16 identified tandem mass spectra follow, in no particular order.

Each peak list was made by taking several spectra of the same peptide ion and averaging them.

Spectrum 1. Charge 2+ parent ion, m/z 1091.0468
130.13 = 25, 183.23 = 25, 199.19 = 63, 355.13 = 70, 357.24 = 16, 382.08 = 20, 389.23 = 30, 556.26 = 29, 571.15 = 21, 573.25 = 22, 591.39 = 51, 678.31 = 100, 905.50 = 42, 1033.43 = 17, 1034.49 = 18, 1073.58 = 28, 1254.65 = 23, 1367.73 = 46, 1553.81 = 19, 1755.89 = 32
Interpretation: LLQASDWNYWLLSSDLEK
Estimated confidence: strong
Theoretical neutral mass: 2180.0790 Da
Explained peaks: 130.13 [y1-NH3], 199.19 [a2], 355.13 [b3], 389.23 [y3], 573.25 [y5-H2O], 591.39 [y5], 678.31 [y6], 1034.49 [y17 2+], 1073.58 [b9-H2O or y9-NH3], 1367.73 [y11], 1553.81 [y12], 1755.89 [y14]

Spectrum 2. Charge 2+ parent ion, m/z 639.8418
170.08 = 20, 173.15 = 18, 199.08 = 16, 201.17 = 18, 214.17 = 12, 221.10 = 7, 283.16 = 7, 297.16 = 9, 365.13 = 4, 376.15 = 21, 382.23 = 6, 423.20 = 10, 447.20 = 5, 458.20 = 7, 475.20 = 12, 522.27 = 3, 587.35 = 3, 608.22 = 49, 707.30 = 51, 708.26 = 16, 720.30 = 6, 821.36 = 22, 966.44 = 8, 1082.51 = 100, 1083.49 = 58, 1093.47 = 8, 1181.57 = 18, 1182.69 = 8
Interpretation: PVVYLVNMSEK
Estimated confidence: strong
Theoretical neutral mass: 1277.6690 Da
Explained peaks: 608.22 [y5], 707.30 [y6], 708.26 [y6 isotope], 966.44 [y8-NH3], 1082.51 [y9], 1083.49 [y9 isotope], 1181.57 [y10], 1182.69 [y10 isotope]

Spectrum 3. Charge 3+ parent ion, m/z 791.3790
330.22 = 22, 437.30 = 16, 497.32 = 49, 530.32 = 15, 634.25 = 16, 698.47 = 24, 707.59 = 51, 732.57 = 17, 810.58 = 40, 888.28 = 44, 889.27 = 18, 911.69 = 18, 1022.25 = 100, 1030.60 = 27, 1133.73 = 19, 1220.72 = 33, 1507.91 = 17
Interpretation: NNTSYEGVSEASVSHLTVHGQR
Estimated confidence: strong
Theoretical neutral mass: 2371.1153 Da
Explained peaks: 330.22 [b3], 497.32 [y4], 530.32 [y15-H2O 3+], 810.58 [y7], 1022.25 [y19 2+], 1133.73 [y10], 1220.72 [y11], 1507.91 [y14]

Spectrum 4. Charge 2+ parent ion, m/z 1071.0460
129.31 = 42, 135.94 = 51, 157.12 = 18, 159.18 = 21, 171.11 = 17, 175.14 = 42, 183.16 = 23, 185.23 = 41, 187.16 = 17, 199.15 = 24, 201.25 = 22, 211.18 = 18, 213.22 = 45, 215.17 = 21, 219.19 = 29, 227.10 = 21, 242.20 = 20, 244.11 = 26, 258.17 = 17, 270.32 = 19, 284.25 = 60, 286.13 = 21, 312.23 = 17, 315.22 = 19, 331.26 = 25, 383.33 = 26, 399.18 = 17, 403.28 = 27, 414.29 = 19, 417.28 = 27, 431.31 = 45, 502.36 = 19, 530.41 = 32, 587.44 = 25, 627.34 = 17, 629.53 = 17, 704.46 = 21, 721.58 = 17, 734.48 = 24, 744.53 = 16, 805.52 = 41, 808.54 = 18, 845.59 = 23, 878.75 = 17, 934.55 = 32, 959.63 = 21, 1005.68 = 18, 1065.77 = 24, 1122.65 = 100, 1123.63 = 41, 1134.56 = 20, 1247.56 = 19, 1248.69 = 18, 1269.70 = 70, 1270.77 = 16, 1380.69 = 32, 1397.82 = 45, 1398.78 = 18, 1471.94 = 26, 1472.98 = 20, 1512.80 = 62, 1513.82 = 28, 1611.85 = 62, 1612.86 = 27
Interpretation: LVAFVVDQFGMEAFNAAGVR
Estimated confidence: very strong
Theoretical neutral mass: 2140.0775 Da
Explained peaks: 157.12 [y1-H2O], 175.14 [y1], 185.23 [a2], 213.22 [b2], 284.25 [b3], 331.26 [y3], 403.28 [a4], 414.29 [b4-NH3], 431.31 [b4], 502.36 [a5], 530.41 [b5], 587.44 [y6], 629.53 [b6], 734.48 [y7], 744.53 [b7], 805.52 [y8], 934.55 [y9], 1005.68 [y19-H2O 2+], 1122.65 [y11], 1123.63 [y11 isotope], 1269.70 [y12], 1270.77 [y12 isotope], 1380.69 [y13-NH3], 1397.82 [y13], 1398.78 [y13 isotope], 1512.80 [y14], 1513.82 [y14 isotope], 1611.85 [y15], 1612.86 [y15 isotope]

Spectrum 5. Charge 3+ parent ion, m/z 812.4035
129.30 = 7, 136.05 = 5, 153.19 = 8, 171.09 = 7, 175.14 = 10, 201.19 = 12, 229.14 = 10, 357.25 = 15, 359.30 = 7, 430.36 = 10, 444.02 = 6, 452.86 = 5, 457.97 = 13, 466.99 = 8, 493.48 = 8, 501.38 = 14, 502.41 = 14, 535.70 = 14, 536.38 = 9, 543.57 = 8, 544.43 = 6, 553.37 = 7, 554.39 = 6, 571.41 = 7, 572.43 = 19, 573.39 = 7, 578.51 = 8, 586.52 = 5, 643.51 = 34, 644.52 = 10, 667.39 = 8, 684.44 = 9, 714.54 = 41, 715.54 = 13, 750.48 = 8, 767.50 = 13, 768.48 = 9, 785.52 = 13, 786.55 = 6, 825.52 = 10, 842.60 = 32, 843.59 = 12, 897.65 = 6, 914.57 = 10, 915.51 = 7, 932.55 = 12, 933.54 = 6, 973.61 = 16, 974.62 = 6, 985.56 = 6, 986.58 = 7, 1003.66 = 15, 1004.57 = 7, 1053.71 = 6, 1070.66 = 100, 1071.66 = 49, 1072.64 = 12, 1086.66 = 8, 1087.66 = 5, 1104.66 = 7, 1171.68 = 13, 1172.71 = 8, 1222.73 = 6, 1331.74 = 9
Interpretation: QAHSFLTFATC[Carbamidomethyl]TPMQAAAAAALR
Estimated confidence: very strong
Theoretical neutral mass: 2434.1886 Da
Explained peaks: 175.14 [y1], 359.30 [y3], 430.36 [y4], 466.99 [b8 2+], 501.38 [y5], 502.41 [b9 2+], 535.70 [y11 2+], 553.37 [b5-H2O], 571.41 [b5], 572.43 [y6], 573.39 [y6 isotope], 586.52 [y12 2+], 643.51 [y7], 644.52 [y7 isotope], 667.39 [b6-NH3], 684.44 [b6], 714.54 [y8], 715.54 [y8 isotope], 767.50 [b7-H2O], 785.52 [b7], 786.55 [b7 isotope], 825.52 [y9-NH3], 842.60 [y9], 843.59 [y9 isotope], 914.57 [b8-H2O], 932.55 [b8 or b17 2+], 973.61 [y10], 974.62 [y10 isotope], 985.56 [b9-H2O], 986.58 [b9-NH3], 1003.66 [b9 or b19 2+], 1053.71 [y11-NH3], 1070.66 [y11], 1071.66 [y11 isotope], 1086.66 [b10-H2O], 1104.66 [b10], 1171.68 [y12], 1172.71 [y12 isotope], 1331.74 [y13]

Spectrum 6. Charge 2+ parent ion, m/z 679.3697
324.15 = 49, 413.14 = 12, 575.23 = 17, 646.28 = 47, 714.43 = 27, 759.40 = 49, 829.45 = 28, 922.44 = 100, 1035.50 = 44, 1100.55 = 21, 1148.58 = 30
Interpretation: QESLADAVQGIVK
Estimated confidence: strong
Theoretical neutral mass: 1356.7249 Da
Explained peaks: 714.43 [y7], 829.45 [y8], 1100.55 [y11]

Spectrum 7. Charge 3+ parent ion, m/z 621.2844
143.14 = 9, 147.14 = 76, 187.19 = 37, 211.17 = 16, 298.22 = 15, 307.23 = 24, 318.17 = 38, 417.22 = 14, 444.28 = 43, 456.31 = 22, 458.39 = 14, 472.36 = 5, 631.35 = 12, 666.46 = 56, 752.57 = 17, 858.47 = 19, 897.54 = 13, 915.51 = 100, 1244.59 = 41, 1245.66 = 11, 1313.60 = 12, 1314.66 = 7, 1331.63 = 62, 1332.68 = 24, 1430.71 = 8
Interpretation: NIGFVSN[Deamidated]DVGLDADHC[Carbamidomethyl]K
Estimated confidence: very strong
Theoretical neutral mass: 1860.8312 Da
Explained peaks: 143.14 [b3 2+], 147.14 [y1], 211.17 [b2-NH3], 307.23 [y2], 444.28 [y3], 458.39 [y8 2+], 666.46 [y12 2+], 858.47 [y7], 897.54 [y8-H2O], 915.51 [y8], 1244.59 [y11], 1245.66 [y11 isotope], 1313.60 [y12-H2O], 1314.66 [y12-H2O isotope], 1331.63 [y12], 1332.68 [y12 isotope], 1430.71 [y13]

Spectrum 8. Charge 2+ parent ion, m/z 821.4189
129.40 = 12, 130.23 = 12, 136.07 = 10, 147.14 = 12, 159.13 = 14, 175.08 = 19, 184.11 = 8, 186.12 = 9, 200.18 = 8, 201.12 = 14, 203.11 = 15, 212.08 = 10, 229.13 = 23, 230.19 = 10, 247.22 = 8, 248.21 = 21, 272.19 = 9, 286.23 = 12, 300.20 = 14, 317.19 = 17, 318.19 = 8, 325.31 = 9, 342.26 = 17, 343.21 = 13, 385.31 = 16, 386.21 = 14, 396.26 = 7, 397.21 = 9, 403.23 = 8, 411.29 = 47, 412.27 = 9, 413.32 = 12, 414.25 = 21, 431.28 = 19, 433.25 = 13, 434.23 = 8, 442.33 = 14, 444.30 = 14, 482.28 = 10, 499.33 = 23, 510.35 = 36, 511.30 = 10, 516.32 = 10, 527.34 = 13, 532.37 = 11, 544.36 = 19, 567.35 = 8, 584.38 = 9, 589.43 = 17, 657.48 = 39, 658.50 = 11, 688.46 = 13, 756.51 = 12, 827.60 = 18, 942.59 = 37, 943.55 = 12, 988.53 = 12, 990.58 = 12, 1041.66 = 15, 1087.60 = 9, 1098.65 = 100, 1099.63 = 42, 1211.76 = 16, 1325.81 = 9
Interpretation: MANNLGVDAVFVYTK
Estimated confidence: very strong
Theoretical neutral mass: 1640.8232 Da
Explained peaks: 136.07 [imm. Y], 147.14 [y1], 175.08 [a2], 203.11 [b2], 248.21 [y2], 300.20 [b3-NH3], 317.19 [b3], 403.23 [a4], 411.29 [y3], 412.27 [y3 isotope], 413.32 [b4-H2O], 414.25 [b4-NH3], 431.28 [b4], 510.35 [y4], 511.30 [y4 isotope], 516.32 [a5], 527.34 [b5-NH3], 544.36 [b5], 584.38 [b6-NH3], 657.48 [y5], 658.50 [y5 isotope], 756.51 [y6], 827.60 [y7], 942.59 [y8], 943.55 [y8 isotope], 1041.66 [y9], 1098.65 [y10], 1099.63 [y10 isotope], 1211.76 [y11], 1325.81 [y12]

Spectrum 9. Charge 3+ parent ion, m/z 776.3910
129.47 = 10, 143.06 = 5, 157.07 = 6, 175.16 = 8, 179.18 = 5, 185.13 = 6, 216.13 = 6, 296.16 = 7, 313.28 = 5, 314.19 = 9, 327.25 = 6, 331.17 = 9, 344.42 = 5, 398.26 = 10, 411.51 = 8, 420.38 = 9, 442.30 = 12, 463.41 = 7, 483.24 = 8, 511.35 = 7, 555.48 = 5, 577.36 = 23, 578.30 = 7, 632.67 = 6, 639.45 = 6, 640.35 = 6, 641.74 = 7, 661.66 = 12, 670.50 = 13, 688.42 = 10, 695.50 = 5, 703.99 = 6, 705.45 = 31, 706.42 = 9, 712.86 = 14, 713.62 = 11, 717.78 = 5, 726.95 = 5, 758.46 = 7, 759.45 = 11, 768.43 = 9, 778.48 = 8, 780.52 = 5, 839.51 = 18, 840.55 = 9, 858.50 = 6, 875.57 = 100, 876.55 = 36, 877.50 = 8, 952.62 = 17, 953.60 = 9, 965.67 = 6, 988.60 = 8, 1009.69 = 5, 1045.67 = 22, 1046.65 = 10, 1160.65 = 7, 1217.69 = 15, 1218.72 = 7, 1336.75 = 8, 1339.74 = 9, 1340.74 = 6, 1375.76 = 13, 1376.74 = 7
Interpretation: PSEKPTQAIGTGDGIVAQNNSSR
Estimated confidence: very strong
Theoretical neutral mass: 2326.1513 Da
Explained peaks: 175.16 [y1], 185.13 [b2], 296.16 [b3-H2O], 314.19 [b3], 331.17 [y3-H2O], 420.38 [b8 2+], 442.30 [b4], 463.41 [y4], 511.35 [a5], 577.36 [y5], 578.30 [y5 isotope], 661.66 [b14-H2O 2+], 670.50 [b14 2+], 688.42 [y14 2+ or y6-NH3], 705.45 [y6], 706.42 [y6 isotope], 726.95 [b15 2+], 758.46 [y7-H2O], 759.45 [y7-NH3], 768.43 [b7], 780.52 [y16 2+], 839.51 [b8], 840.55 [b8 isotope], 858.50 [y8-NH3], 875.57 [y8], 876.55 [y8 isotope], 952.62 [b9], 953.60 [b9 isotope], 988.60 [y9], 1009.69 [b10], 1045.67 [y10], 1046.65 [y10 isotope], 1160.65 [y11], 1217.69 [y12], 1218.72 [y12 isotope], 1339.74 [b14], 1340.74 [b14 isotope], 1375.76 [y14], 1376.74 [y14 isotope]

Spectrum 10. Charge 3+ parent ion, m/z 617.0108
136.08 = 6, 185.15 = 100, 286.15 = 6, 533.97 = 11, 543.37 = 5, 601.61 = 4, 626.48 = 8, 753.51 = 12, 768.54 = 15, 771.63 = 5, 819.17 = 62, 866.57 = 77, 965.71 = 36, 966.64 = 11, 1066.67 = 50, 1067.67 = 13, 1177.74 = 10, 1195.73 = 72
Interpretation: LVGGDLVETVVAHDVIGR
Estimated confidence: strong
Theoretical neutral mass: 1848.0105 Da
Explained peaks: 185.15 [a2], 533.97 [y10 2+], 626.48 [a7], 819.17 [y16 2+], 866.57 [y8], 965.71 [y9], 966.64 [y9 isotope], 1066.67 [y10], 1067.67 [y10 isotope], 1177.74 [y11-H2O], 1195.73 [y11]

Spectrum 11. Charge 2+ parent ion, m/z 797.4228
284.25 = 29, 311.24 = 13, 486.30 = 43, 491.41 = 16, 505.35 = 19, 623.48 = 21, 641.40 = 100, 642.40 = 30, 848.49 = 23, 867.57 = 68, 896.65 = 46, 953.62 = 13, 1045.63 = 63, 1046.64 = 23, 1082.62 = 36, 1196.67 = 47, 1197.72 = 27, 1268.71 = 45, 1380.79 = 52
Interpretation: NVIADTLLLHGYGAH
Estimated confidence: strong
Theoretical neutral mass: 1592.8311 Da
Explained peaks: 284.25 [y3], 486.30 [y5-H2O], 623.48 [y6-H2O], 641.40 [y6], 642.40 [y6 isotope], 867.57 [y8], 953.62 [b9], 1196.67 [y11], 1197.72 [y11 isotope], 1380.79 [y13]

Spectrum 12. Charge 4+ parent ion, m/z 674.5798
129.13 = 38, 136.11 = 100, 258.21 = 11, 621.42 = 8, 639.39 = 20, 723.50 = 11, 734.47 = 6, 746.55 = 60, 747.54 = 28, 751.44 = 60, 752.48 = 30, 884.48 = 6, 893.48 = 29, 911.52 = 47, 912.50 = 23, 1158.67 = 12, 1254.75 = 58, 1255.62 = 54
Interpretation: NAHLSDIC[Carbamidomethyl]ISTSAAPTYFPAHFFK
Estimated confidence: strong
Theoretical neutral mass: 2694.2901 Da
Explained peaks: 129.13 [y1-H2O], 136.11 [imm. Y], 621.42 [b6-NH3], 723.50 [a7], 734.47 [b7-NH3], 746.55 [y6], 747.54 [y6 isotope], 751.44 [b7], 752.48 [b7 isotope], 911.52 [b8], 912.50 [b8 isotope], 1254.75 [y10], 1255.62 [y10 isotope]

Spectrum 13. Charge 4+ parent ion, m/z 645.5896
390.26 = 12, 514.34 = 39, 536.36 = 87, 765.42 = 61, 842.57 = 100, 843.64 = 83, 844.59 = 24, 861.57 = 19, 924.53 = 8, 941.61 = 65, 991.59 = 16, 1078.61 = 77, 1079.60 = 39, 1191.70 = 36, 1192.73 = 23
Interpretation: PYGAFIDIGGINGLLHVSQISHDR
Estimated confidence: strong
Theoretical neutral mass: 2578.3292 Da
Explained peaks: 514.34 [y4], 536.36 [b5], 842.57 [y7], 924.53 [y8-NH3], 941.61 [y8], 991.59 [b10], 1078.61 [y9], 1079.60 [y9 isotope], 1191.70 [y10], 1192.73 [y10 isotope]

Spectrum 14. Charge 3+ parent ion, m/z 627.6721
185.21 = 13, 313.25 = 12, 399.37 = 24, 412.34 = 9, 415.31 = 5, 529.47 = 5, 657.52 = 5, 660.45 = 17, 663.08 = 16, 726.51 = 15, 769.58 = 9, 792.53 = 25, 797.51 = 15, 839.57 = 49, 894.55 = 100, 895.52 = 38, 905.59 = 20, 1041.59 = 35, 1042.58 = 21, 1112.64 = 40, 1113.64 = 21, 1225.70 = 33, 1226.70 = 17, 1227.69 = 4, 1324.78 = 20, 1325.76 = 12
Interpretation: PFGAAIVLAFPHEENLR
Estimated confidence: strong
Theoretical neutral mass: 1879.9945 Da
Explained peaks: 399.37 [y6 2+], 529.47 [a6], 660.45 [y5], 663.08 [y11 2+], 769.58 [b8], 797.51 [y6], 894.55 [y7], 895.52 [y7 isotope], 1041.59 [y8], 1042.58 [y8 isotope], 1112.64 [y9], 1113.64 [y9 isotope], 1225.70 [y10], 1226.70 [y10 isotope], 1324.78 [y11], 1325.76 [y11 isotope]

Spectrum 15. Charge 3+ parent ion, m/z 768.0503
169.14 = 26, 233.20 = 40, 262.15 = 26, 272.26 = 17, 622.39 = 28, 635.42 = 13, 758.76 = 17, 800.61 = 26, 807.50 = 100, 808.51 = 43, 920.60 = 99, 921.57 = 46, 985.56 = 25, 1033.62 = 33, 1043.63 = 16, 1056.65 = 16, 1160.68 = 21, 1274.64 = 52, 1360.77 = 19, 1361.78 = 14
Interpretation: NVDFEVHTVNNIIANHFYR
Estimated confidence: strong
Theoretical neutral mass: 2301.1291 Da
Explained peaks: 622.39 [y4], 635.42 [b11 2+], 807.50 [y6], 808.51 [y6 isotope], 920.60 [y7], 921.57 [y7 isotope], 1033.62 [y8], 1360.77 [y11], 1361.78 [y11 isotope]

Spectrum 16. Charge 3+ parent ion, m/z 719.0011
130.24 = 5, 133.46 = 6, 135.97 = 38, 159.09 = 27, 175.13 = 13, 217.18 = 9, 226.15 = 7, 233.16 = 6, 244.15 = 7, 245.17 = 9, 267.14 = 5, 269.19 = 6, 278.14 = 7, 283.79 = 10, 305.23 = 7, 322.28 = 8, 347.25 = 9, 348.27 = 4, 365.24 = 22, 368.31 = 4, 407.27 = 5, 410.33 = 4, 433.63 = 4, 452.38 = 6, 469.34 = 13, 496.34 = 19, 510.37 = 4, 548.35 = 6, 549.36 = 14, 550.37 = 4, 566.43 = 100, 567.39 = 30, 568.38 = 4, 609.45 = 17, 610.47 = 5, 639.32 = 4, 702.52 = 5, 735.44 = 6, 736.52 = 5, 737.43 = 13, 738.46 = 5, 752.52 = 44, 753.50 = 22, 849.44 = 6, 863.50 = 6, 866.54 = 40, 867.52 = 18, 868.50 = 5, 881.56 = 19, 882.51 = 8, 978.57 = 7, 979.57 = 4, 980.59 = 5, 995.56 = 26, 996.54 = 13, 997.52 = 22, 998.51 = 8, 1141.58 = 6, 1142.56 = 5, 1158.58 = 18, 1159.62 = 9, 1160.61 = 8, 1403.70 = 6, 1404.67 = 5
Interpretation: NLHMLQEMYNEWPFFR
Estimated confidence: very strong
Theoretical neutral mass: 2153.9815 Da
Explained peaks: 135.97 [imm. Y], 159.09 [imm. W], 175.13 [y1], 283.79 [y4 2+], 322.28 [y2], 347.25 [b3-H2O], 365.24 [b3], 452.38 [y3-NH3], 469.34 [y3], 496.34 [b4], 548.35 [y4-H2O], 549.36 [y4-NH3], 550.37 [y4-NH3 isotope], 566.43 [y4], 567.39 [y4 isotope], 609.45 [b5], 610.47 [b5 isotope], 702.52 [b11 2+], 735.44 [y5-NH3], 737.43 [b6], 738.46 [b6 isotope], 752.52 [y5], 753.50 [y5 isotope], 849.44 [b7-NH3], 863.50 [y6-H2O], 866.54 [b7], 867.52 [b7 isotope], 881.56 [y6], 882.51 [y6 isotope], 978.57 [y7-NH3], 980.59 [b8-NH3], 995.56 [y7], 996.54 [y7 isotope], 997.52 [b8], 998.51 [b8 isotope], 1141.58 [y8-NH3], 1158.58 [y8], 1159.62 [y8 isotope], 1403.70 [b11], 1404.67 [b11 isotope]

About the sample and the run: Organism of origin: Zea mays. The method of fragmentation was HCD. Fragment masses are of low resolution, good to about 0.5 m/z.